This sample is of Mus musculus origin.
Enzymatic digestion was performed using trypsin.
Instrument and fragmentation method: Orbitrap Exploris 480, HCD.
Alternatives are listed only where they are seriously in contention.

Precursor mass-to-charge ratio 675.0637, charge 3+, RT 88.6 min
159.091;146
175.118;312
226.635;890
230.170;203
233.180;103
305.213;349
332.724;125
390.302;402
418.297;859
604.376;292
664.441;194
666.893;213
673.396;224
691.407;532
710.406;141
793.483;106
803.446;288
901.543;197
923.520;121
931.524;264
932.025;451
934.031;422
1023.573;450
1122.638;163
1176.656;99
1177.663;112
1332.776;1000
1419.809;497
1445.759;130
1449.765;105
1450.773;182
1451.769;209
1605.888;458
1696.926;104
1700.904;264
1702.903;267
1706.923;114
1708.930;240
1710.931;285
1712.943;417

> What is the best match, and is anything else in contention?
[+304.2071]-IWSPLVTEEGK[+304.2071]R (almost certain)

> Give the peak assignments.
159.091: immonium W; 175.118: y1; 305.213: tag ion; 332.724: y3 2+; 390.302: a1; 418.297: b1; 604.376: b2; 664.441: y3; 666.893: y9 2+; 673.396: b3-H2O; 691.407: b3; 710.406: y10 2+; 793.483: y4; 803.446: y11 2+; 901.543: b5; 1023.573: y6; 1122.638: y7; 1332.776: y9; 1419.809: y10; 1605.888: y11